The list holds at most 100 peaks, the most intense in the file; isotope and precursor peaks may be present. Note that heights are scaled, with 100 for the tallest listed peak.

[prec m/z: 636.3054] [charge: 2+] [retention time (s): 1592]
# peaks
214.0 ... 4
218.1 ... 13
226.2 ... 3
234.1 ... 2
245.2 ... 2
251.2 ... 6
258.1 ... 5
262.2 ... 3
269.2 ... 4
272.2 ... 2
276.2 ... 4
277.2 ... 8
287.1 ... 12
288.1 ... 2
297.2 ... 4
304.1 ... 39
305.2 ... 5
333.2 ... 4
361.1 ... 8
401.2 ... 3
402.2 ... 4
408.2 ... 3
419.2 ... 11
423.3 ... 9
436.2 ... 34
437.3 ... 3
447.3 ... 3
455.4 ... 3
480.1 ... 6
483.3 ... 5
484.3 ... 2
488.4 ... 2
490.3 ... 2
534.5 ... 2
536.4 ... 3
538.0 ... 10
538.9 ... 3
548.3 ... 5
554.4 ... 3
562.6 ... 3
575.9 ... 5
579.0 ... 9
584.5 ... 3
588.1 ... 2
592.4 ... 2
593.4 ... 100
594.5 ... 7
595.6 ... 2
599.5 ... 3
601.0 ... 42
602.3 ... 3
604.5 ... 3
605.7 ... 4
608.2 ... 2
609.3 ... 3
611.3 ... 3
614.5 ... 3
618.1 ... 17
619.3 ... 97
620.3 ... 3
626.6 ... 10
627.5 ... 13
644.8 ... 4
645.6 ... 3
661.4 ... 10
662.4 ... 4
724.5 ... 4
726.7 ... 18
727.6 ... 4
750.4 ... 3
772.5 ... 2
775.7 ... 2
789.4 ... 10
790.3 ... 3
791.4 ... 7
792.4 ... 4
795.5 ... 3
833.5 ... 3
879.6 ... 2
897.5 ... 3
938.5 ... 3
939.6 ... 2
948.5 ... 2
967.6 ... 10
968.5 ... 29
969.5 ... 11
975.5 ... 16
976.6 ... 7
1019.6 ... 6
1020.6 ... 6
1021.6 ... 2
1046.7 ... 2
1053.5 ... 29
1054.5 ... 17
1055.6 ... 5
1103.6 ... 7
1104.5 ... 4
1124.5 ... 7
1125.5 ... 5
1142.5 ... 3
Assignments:
ion	m/z
y2+	304.1
y3+	419.2
y4+	548.3
y5+	661.4
y6+	789.4
y7+	975.5
y9+	1103.6
y10++	601.0
b3+	226.2
b4+	297.2
b5+	483.3
b6+	611.3
b7+	724.5
b9+	968.5
y2-NH3+	287.1
y3-H2O+	401.2
y3-NH3+	402.2
b6-H2O+	593.4
a4+	269.2
p-H2O++	627.5
b6-H2O+ isotope	594.5
y5+ isotope	662.4
y6+ isotope	790.3
b9+ isotope	969.5
y7+ isotope	976.6
y9+ isotope	1104.5
Proposed peptide: APGAWQLEDER (99%)
Mods: none | Theoretical neutral mass: 1270.5942 Da | Explained intensity: 42% | Bonds covered: 9 of 10 | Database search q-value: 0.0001 | Protein: Uncharacterized protein (Tb03.27F10.720, Q57WW0) | Observed mass: 1270.596 Da | Order not fixed by the main ion series: E10-R11

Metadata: Sample: Trypanosoma brucei brucei TREU927. Digestion enzyme: trypsin. MS used: LTQ Orbitrap Elite. Low-resolution MS/MS; allow 0.5 m/z on fragment masses.